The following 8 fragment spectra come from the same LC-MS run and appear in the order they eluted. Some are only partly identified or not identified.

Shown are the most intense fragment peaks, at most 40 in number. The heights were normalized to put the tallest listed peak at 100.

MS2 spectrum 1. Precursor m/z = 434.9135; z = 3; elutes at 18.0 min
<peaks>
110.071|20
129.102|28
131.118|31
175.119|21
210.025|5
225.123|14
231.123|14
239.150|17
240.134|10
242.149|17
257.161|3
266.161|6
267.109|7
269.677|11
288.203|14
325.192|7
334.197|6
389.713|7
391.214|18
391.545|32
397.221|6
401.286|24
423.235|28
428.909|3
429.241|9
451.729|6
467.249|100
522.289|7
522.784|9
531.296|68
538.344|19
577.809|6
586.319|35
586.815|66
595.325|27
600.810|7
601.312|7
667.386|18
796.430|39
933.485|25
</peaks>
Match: IQKHQ[Deamidated]EHILR (confidence 99%)
Formula: C57H95N19O16
Theoretical neutral mass: 1301.7204 Da
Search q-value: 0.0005
Precursor neutral mass: 1301.719 Da
Assigned peaks: 110.071: imm(H) | 175.119: y1+ | 225.123: b2-NH3+ | 242.149: b2+ | 257.161: internal QK | 266.161: internal KH | 267.109: internal HQ[Deamidated] | 269.677: y4++ | 288.203: y2+ | 325.192: y5-H2O++ | 334.197: y5++ | 389.713: y6-H2O++ | 397.221: y9+++ | 401.286: y3+ | 428.909: precursor-H2O+++ | 429.241: precursor-NH3+++ | 451.729: b7++ | 467.249: y7++ | 522.289: y8-H2O++ | 522.784: y8-NH3++ | 531.296: y8++ | 538.344: y4+ | 586.319: y9-H2O++ | 586.815: y9-NH3++ | 595.325: y9++ | 667.386: y5+ | 796.430: y6+ | 933.485: y7+

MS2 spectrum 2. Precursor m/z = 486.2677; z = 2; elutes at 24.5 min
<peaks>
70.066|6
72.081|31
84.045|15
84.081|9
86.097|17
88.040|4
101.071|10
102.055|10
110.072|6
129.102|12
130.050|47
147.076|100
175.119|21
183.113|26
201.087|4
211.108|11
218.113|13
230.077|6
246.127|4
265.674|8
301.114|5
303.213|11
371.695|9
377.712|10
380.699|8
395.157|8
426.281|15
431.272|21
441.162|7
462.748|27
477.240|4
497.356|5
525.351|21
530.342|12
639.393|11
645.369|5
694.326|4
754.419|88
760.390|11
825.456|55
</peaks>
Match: GRVLVNDAQ (confidence 99%)
Formula: C40H70N14O14
Theoretical neutral mass: 970.5196 Da
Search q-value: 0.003
Precursor neutral mass: 970.521 Da
Assigned peaks: 72.081: imm(V) | 84.045: imm(Q-NH3) | 86.097: imm(L/I) | 88.040: imm(D) | 101.071: imm(Q) | 130.050: y1-NH3+ | 147.076: y1+ | 201.087: y2-NH3+ | 218.113: y2+ | 230.077: internal ND | 301.114: internal NDA | 377.712: b7++ | 426.281: b4+ | 497.356: a5+ | 525.351: b5+ | 639.393: b6+ | 754.419: b7+ | 825.456: b8+

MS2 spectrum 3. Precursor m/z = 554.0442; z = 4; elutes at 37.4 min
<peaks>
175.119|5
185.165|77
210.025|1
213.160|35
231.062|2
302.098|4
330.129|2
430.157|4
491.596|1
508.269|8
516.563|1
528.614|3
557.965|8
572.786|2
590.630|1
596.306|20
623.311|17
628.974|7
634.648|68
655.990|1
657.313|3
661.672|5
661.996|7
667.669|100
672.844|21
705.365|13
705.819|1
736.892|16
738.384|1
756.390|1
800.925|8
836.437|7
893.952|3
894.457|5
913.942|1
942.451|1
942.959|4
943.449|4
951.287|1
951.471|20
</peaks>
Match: VLVN[Deamidated]DAQKVTEGQQERLER (confidence 95%)
Formula: C92H157N29O34
Theoretical neutral mass: 2212.1448 Da
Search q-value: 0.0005
Precursor neutral mass: 2212.148 Da
Assigned peaks: 175.119: y1+ | 185.165: a2+ | 213.160: b2+ | 231.062: internal N[Deamidated]D | 302.098: internal N[Deamidated]DA | 330.129: internal VN[Deamidated]D | 430.157: internal N[Deamidated]DAQ | 491.596: y12+++ | 508.269: y8++ | 557.965: y14+++ | 572.786: y9++ | 596.306: y15+++ | 623.311: y10++ | 634.648: y16+++ | 667.669: y17+++ | 672.844: y11++ | 705.365: y18+++ | 736.892: y12++ | 738.384: precursor+++ | 756.390: b14++ | 800.925: y13++ | 836.437: y14++ | 893.952: y15++ | 894.457: y15++ isotope | 942.451: y16-H2O++ | 942.959: y16-NH3++ | 951.471: y16++

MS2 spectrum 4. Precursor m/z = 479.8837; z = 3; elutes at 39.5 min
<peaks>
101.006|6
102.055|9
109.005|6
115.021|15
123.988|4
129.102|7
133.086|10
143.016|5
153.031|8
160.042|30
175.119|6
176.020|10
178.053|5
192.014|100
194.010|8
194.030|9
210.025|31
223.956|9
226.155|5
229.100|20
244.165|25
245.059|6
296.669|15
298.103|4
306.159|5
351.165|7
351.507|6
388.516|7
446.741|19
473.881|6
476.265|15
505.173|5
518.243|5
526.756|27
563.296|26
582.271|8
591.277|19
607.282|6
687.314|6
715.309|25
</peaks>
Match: C[Pyro-carbamidomethyl]LEC[Carbamidomethyl]GKDFNRR (confidence 75%); alternatively none of these (confidence 25%)
Precursor neutral mass: 1436.629 Da
Assigned peaks: 102.055: imm(E) | 175.119: y1+ | 229.100: a2+ | 296.669: y4++ | 351.507: y8+++ | 446.741: y7++ | 473.881: precursor-H2O+++ | 518.243: y8-NH3++ | 526.756: y8++ | 582.271: y9-H2O++ | 591.277: y9++

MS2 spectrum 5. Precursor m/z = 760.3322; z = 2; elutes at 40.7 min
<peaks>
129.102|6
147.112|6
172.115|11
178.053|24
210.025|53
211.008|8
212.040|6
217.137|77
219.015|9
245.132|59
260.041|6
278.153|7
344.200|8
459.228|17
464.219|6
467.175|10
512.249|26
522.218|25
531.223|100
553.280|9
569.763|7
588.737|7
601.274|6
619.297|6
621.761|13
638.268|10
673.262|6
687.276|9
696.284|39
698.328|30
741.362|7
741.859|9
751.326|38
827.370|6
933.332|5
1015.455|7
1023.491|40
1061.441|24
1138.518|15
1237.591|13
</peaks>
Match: MIVDPVEPHGEMK + a calcium ion in place of two protons (+37.947 Da) (site open) (confidence 90%)
Precursor neutral mass: 1518.650 Da
Assigned peaks: 129.102: y1-H2O+ | 147.112: y1+ | 217.137: a2+ | 245.132: b2+ | 278.153: y2+ | 344.200: b3+ | 464.219: y4+ | 512.249: y9++ | 588.737: y10++ | 601.274: y5+ | 621.761: b11++ | 638.268: y11++ | 687.276: b12++ | 698.328: y6+ | 751.326: precursor-H2O++ | 827.370: y7+ | 1023.491: y9+

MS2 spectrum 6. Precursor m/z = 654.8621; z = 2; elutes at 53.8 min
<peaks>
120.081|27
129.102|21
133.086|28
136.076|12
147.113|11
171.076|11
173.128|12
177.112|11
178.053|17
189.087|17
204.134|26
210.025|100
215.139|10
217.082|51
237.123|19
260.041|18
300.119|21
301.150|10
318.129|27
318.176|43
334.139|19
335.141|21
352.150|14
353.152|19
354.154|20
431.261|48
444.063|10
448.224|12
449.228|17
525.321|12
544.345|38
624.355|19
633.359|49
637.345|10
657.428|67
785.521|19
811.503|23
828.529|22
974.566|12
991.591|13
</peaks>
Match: TDTYK[Carbamyl]LILNGK (confidence 90%)
Formula: C58H97N15O19
Theoretical neutral mass: 1307.7085 Da
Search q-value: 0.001
Precursor neutral mass: 1307.710 Da
Assigned peaks: 129.102: y1-H2O+ | 136.076: imm(Y) | 147.113: y1+ | 189.087: a2+ | 204.134: y2+ | 217.082: b2+ | 300.119: b3-H2O+ | 301.150: y3-NH3+ | 318.129: b3+ | 318.176: y3+ | 431.261: y4+ | 544.345: y5+ | 657.428: y6+ | 811.503: y7-NH3+ | 828.529: y7+ | 974.566: y8-NH3+ | 991.591: y8+

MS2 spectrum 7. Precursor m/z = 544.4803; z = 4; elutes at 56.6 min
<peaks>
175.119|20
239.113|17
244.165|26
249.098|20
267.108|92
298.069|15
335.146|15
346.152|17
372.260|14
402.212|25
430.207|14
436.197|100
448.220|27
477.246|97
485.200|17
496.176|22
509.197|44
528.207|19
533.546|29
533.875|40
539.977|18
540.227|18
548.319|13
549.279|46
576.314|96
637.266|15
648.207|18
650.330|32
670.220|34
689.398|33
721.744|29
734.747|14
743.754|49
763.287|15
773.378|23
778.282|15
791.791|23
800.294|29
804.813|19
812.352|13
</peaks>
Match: HEPLVLFC[Carbamidomethyl]ESC[Carbamidomethyl]DTLTC[Carbamidomethyl]R + a calcium ion in place of two protons (+37.947 Da) (site open) (confidence 90%)
Precursor neutral mass: 2173.892 Da
Assigned peaks: 175.119: y1+ | 239.113: a2+ | 249.098: b2-H2O+ | 267.108: b2+ | 335.146: y2+ | 346.152: b3-H2O+ | 436.197: y3+ | 477.246: b4+ | 539.977: precursor-H2O++++ | 540.227: precursor-NH3++++ | 548.319: a5+ | 549.279: y4+ | 576.314: b5+ | 650.330: y5+ | 670.220: y10++ | 689.398: b6+ | 734.747: y11-H2O++ | 743.754: y11++ | 763.287: b12++ | 791.791: y12-NH3++ | 800.294: y12++ | 804.813: b13-H2O++

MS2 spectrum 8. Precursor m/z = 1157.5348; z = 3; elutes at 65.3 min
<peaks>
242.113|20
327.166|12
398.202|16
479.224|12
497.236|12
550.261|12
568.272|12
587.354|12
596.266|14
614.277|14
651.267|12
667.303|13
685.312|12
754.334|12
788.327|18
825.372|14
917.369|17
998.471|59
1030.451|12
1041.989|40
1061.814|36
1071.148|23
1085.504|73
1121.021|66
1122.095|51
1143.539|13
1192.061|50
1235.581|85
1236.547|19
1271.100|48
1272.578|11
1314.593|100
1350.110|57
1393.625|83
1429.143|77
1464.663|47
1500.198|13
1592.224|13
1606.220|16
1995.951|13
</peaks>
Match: STAPS[Formyl]AAASASASAAASSPAGGGAEALELLEHC[Carbamidomethyl]GVC[Carbamidomethyl]R (confidence 80%); alternatively none of these (confidence 20%)
Precursor neutral mass: 3469.583 Da
Assigned peaks: 242.113: b3-H2O+ | 596.266: b7-H2O+ | 614.277: b7+ | 651.267: y5+ | 667.303: b8-H2O+ | 685.312: b8+ | 754.334: b9-H2O+ | 788.327: y6+ | 825.372: b10-H2O+ | 917.369: y7+ | 998.471: y19++ | 1030.451: y8+ | 1041.989: y20++ | 1085.504: y21++ | 1121.021: y22++ | 1143.539: y9+ | 1192.061: y24++ | 1235.581: y25++ | 1271.100: y26++ | 1272.578: y10+ | 1314.593: y27++ | 1350.110: y28++ | 1393.625: y29++ | 1429.143: y30++ | 1464.663: y31++ | 1500.198: y32++ | 1606.220: y34++ | 1995.951: y19+

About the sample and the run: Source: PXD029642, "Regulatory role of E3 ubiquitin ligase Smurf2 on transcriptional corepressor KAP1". Taxon: Homo sapiens. Sample details: strain: HEK293T; material: cells; genotype: FLAG-KAP1 overexpression. Peptides were generated by digestion with trypsin. Instrument used: Q Exactive. Fragmentation used: HCD.